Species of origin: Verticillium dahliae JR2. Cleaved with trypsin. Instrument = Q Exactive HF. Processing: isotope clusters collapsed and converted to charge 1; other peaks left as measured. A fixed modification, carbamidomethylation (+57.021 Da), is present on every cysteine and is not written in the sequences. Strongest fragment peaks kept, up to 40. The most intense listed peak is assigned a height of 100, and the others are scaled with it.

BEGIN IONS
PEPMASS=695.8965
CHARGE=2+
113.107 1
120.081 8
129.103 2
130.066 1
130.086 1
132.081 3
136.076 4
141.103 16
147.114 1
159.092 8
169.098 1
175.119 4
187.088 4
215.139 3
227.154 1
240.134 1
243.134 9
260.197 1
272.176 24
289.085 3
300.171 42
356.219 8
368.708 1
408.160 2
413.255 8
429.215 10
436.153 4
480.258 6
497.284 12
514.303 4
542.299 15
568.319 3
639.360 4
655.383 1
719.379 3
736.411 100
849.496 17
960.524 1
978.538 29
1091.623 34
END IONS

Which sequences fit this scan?
IWIELPAAPGPAR
Match confidence: very high, 99%

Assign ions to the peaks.
175.119 -> y1, 497.284 -> y5, 568.319 -> y6, 639.360 -> y7, 736.411 -> y8, 368.708 -> y8++, 849.496 -> y9, 978.538 -> y10, 1091.623 -> y11, 300.171 -> b2, 413.255 -> b3, 542.299 -> b4, 655.383 -> b5, 480.258 -> y5-NH3, 719.379 -> y8-NH3, 960.524 -> y10-H2O, 272.176 -> a2, 514.303 -> a4, 141.103 -> internal PA-CO, 169.098 -> internal PA, 215.139 -> internal IE-CO, 240.134 -> internal PAA, 243.134 -> internal IE, 356.219 -> internal IEL, 429.215 -> internal WIE, 159.092 -> imm. W

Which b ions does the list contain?
b2, b3, b4 and b5.

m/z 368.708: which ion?
The annotation at m/z 368.708 is y8++, which stands for the last 8 residues (PAAPGPAR), charge 2+.

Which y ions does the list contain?
y1, y5, y6, y7, y8, y9, y10 and y11.

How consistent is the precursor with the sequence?
Error in ppm: +1.1 (calculated m/z 695.8957).